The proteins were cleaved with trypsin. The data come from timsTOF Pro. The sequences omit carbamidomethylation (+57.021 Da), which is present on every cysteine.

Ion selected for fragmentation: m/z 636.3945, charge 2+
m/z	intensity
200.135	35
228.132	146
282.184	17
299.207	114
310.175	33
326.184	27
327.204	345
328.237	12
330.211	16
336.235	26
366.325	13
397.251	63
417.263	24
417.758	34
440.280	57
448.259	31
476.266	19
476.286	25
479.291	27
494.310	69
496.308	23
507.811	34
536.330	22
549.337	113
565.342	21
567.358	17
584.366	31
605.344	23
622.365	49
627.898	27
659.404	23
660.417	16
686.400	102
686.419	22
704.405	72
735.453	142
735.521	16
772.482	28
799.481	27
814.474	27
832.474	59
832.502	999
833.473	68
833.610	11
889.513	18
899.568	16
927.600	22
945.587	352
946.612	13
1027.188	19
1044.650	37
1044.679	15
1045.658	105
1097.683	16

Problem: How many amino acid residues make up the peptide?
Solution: It contains 12 residues.

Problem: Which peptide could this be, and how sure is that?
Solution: NLVIPLGAPLHK [99%]

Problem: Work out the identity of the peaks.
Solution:
- 397.251: y3
- 494.310: y4
- 565.342: y5
- 622.365: y6
- 735.453: y7
- 832.502: y8
- 945.587: y9
- 1044.650: y10
- 228.132: b2
- 327.204: b3
- 440.280: b4
- 605.344: y6-NH3
- 310.175: b3-NH3
- 200.135: a2
- 299.207: a3
- 549.337: int PLGAPL

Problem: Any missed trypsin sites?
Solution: None present.